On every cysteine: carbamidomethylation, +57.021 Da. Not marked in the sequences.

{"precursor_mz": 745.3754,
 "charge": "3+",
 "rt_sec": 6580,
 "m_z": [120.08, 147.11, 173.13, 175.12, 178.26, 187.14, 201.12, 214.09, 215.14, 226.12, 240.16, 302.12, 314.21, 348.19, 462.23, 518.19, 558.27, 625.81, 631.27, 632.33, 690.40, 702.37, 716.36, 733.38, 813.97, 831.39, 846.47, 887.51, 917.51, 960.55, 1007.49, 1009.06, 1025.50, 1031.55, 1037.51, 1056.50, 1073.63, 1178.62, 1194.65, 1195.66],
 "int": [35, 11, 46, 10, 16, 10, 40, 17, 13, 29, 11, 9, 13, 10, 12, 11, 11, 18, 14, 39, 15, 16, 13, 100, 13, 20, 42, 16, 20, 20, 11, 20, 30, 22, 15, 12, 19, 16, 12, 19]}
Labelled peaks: 147.11 [y1]; 348.19 [y4]; 462.23 [y5]; 632.33 [y7]; 733.38 [y8]; 846.47 [y9]; 917.51 [y10]; 1031.55 [y11]; 1178.62 [y12]; 702.37 [y14++]; 201.12 [b2]; 314.21 [b3]; 716.36 [b6]; 831.39 [b7]; 1056.50 [b9]; 173.13 [a2]; 187.14 [internal IT-CO]; 215.14 [internal IT]; 226.12 [internal PQ]; 302.12 [internal DW]; 518.19 [internal TDWD]; 558.27 [internal PQFNA]; 120.08 [Imm-F]
Sequence: TVITDWDPQFNAITGLNGSGK - very strong, 99%
PTMs: none
Molecular formula: C99H152N26O33
Intensity explained: 67%
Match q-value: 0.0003
Source protein: Structural maintenance of chromosomes protein 2 (SMC2, P38989)
Measured neutral mass: 2233.104 Da
Order not shown by the fragments: T1-V2, T4-W6, P8-Q9, G15-L16, G18-G20

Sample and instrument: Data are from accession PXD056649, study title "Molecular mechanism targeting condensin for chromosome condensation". Source organism: Saccharomyces cerevisiae. Sample conditions: material: recombinant full-length Sgo1 with condensin holo-complex; treatment: BS3 crosslinking; extract: gel band, GluC then trypsin digest. Proteins were cut into peptides with trypsin. Instrument = Orbitrap Fusion Lumos.